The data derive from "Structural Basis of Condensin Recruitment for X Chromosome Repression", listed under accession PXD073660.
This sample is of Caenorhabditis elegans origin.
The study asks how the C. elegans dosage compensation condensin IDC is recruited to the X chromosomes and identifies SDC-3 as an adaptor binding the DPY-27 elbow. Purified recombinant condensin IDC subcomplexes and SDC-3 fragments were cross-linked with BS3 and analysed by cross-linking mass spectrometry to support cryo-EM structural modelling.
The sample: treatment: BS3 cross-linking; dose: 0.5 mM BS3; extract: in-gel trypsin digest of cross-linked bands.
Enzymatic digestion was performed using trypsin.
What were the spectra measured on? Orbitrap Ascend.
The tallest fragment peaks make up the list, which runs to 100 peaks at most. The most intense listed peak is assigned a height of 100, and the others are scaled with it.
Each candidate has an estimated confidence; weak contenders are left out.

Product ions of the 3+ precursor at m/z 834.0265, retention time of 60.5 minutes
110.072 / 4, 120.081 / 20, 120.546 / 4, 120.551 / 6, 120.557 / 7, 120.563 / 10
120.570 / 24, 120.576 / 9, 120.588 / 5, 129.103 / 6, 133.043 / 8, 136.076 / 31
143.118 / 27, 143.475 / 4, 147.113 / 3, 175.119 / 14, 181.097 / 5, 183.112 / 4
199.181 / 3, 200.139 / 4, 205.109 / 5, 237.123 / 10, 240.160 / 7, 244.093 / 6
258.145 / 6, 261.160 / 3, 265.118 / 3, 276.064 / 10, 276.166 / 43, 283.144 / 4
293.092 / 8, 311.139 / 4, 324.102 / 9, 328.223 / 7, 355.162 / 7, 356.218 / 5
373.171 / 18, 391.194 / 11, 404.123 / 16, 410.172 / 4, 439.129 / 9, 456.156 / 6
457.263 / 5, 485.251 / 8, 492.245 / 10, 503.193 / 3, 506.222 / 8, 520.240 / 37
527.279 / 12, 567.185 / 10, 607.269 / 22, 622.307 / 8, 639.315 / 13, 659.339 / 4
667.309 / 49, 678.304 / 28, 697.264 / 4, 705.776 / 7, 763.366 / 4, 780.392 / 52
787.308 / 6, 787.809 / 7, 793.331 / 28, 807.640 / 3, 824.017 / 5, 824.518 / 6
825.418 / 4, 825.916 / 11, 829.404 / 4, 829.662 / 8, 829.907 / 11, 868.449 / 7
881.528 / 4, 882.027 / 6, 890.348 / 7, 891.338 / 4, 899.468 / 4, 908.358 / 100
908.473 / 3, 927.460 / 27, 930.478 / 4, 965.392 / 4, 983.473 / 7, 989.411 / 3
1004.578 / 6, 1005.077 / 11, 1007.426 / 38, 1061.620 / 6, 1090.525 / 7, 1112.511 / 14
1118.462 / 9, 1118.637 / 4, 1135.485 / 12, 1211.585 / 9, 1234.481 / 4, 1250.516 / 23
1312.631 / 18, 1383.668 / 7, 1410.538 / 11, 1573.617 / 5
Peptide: [Carbamidomethyl]-ISDFFLFYC[Carbamidomethyl]DQVDDATDDTR
Match probability: 70%
Annotated peaks: 175.119: y1; 276.166: y2; 391.194: y3; 506.222: y4; 607.269: y5; 678.304: y6; 793.331: y7; 908.358: y8; 1007.426: y9; 1135.485: y10; 1250.516: y11; 1410.538: y12; 705.776: y12^2+; 1573.617: y13; 787.308: y13^2+; 258.145: b2; 373.171: b3; 520.240: b4; 667.309: b5; 780.392: b6; 927.460: b7; 1090.525: b8; 890.348: y8-H2O; 891.338: y8-NH3; 989.411: y9-H2O; 1118.462: y10-NH3; 697.264: y12-NH3^2+; 355.162: b3-H2O; 143.118: a1; 492.245: a4; 639.315: a5; 899.468: a7; 244.093: int. DQ; 261.160: int. FL; 276.064: int. C[Carbamidomethyl]D; 283.144: int. FY-CO; 311.139: int. FY; 324.102: int. YC[Carbamidomethyl]; 404.123: int. C[Carbamidomethyl]DQ; 410.172: int. DFF; 439.129: int. YC[Carbamidomethyl]D; 503.193: int. C[Carbamidomethyl]DQV; 567.185: int. YC[Carbamidomethyl]DQ; 120.081: immonium F; 133.043: immonium C(cam); 136.076: immonium Y; 787.809: y13^2+ iso1